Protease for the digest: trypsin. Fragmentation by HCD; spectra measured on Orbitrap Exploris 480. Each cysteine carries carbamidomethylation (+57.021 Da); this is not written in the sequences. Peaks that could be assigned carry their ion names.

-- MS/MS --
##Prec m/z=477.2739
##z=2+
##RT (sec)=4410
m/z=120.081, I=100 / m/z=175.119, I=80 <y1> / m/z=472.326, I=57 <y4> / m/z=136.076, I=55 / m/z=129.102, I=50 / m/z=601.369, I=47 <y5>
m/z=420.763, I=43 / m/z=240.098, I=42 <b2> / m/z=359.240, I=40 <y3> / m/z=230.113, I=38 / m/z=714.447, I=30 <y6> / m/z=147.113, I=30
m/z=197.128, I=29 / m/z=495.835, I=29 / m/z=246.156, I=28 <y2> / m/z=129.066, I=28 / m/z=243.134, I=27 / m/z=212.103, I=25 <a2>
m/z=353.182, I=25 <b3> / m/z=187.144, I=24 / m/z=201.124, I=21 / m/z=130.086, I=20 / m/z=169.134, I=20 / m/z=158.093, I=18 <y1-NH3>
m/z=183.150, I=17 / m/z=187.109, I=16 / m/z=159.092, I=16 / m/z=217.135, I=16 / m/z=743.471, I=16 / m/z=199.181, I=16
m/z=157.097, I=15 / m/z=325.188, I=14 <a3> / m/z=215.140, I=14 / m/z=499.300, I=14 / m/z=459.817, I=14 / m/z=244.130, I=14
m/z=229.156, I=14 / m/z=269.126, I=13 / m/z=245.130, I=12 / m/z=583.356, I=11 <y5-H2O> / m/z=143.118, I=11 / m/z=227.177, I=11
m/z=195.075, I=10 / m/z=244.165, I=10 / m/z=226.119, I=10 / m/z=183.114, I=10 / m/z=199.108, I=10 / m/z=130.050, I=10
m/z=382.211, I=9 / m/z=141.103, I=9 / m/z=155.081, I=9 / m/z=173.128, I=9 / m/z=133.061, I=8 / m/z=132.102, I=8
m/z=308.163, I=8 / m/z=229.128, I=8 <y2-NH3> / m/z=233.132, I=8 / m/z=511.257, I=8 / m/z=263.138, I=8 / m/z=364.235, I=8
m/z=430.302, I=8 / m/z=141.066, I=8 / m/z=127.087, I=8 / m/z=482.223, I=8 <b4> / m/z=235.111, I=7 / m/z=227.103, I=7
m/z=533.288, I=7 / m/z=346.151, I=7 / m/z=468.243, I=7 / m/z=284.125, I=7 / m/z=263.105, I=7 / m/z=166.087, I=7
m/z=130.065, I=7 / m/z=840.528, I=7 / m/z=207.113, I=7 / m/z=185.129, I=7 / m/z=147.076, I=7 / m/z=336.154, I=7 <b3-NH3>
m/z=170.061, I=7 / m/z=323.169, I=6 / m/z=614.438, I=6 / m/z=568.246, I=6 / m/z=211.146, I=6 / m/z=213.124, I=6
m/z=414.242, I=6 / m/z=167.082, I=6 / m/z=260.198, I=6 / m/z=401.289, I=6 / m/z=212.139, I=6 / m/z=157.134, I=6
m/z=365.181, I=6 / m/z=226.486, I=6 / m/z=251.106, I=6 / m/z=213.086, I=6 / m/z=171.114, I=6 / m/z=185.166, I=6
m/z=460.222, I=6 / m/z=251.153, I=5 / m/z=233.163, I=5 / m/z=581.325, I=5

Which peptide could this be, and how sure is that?
1) [Gln->pyro-Glu]-QQLELLAR (0.99)

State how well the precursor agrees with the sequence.
Calculation gives m/z 477.2744, hence an error of -1.0 ppm.

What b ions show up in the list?
b2, b3 and b4.

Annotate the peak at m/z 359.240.
m/z 359.240 is identified as y3, representing the last 3 residues (LAR), charge 1+.